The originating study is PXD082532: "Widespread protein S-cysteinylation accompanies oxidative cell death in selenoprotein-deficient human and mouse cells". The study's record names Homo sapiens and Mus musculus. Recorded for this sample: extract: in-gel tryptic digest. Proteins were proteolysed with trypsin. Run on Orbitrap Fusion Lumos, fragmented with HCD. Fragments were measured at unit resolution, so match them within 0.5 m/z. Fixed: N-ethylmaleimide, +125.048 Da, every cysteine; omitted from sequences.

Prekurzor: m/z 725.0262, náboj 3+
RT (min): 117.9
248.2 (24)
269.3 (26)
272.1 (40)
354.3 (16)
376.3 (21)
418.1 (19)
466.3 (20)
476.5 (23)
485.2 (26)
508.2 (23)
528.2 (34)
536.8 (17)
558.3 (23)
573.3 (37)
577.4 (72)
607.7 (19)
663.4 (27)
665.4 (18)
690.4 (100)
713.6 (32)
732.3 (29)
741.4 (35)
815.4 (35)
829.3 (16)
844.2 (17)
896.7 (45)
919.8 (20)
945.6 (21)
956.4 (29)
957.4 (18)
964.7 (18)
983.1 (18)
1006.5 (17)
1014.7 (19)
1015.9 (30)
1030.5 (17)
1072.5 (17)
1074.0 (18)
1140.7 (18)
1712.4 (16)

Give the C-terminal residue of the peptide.
The residue is lysine (K).

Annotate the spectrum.
248.2 [y2], 476.5 [y4], 577.4 [y5], 690.4 [y6], 1014.7 [y9], 508.2 [y9 2+], 1030.5 [y18 2+], 528.2 [b3], 732.3 [b5], 829.3 [b6], 272.1 [a2]

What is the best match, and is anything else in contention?
IWCFGPDGTGPNILTDITK 99%

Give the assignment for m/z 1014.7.
m/z: 1014.7 | Ion: y9 | Description: the last 9 residues (PNILTDITK), charge 1+

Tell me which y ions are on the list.
y2, y4, y5, y6, y9 and y18.

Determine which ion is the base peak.
The peak at m/z 690.4 is y6: the last 6 residues (LTDITK), charge 1+.

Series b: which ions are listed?
b3, b5 and b6.